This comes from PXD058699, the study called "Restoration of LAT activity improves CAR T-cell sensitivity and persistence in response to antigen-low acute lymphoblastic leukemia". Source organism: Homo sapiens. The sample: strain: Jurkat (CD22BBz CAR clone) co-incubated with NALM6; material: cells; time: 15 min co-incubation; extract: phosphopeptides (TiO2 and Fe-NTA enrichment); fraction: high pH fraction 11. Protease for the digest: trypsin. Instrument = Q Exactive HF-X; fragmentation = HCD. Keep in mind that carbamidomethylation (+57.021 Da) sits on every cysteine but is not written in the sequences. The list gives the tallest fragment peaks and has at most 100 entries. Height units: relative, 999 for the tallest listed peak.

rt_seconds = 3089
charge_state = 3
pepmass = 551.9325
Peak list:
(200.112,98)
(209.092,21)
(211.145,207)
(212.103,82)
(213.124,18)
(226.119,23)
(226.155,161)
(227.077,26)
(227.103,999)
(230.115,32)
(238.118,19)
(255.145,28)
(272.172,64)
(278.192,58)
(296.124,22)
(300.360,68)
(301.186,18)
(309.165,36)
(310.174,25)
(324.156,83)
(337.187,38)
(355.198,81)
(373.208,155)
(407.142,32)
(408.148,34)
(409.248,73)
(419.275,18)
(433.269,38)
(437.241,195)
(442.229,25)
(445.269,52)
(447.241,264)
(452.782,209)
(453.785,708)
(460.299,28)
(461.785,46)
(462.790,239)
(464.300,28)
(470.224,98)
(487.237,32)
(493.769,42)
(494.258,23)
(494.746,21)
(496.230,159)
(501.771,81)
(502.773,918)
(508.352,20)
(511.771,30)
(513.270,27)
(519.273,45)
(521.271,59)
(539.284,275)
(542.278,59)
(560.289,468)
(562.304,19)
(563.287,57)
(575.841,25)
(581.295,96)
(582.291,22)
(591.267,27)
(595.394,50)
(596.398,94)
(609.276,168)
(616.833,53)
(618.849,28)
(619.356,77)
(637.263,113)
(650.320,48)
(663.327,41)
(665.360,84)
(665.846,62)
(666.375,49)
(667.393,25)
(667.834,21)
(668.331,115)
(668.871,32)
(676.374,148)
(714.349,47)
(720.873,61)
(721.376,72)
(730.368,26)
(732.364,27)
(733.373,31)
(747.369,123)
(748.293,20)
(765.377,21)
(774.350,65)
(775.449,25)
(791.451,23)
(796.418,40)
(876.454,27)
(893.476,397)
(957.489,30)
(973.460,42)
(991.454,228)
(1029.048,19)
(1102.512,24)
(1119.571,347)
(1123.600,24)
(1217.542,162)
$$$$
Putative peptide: PEPIPEPKEPS(+79.97)PEK (almost certain)
Theoretical neutral mass: 1652.7699 Da; Precursor error: +3.5 ppm; Bonds covered: 6 of 13; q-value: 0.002; Species: Homo sapiens
Ions assigned:
ion	m/z
b2-H2O	209.09
internal PI	211.15
internal PK	226.16
b2	227.10
b3	324.16
y3-H2O	355.20
y3	373.21
a4	409.25
b4	437.24
y4-H3PO4	442.23
y8-H3PO4^2	447.24
y8^2	496.23
y9-H3PO4^2	511.77
precursor-H3PO4^3	519.27
y5-H3PO4	539.28
y10-H3PO4^2	560.29
internal PEPKE	581.30
y10^2	609.28
y11-H3PO4^2	616.83
y5	637.26
b6	663.33
y12-H3PO4^2	665.36
y6-H3PO4	668.33
y12^2	714.35
y6-H2O	748.29
y7-H3PO4	796.42
y8-H3PO4	893.48
y8	991.45
y10-H3PO4	1119.57
y10	1217.54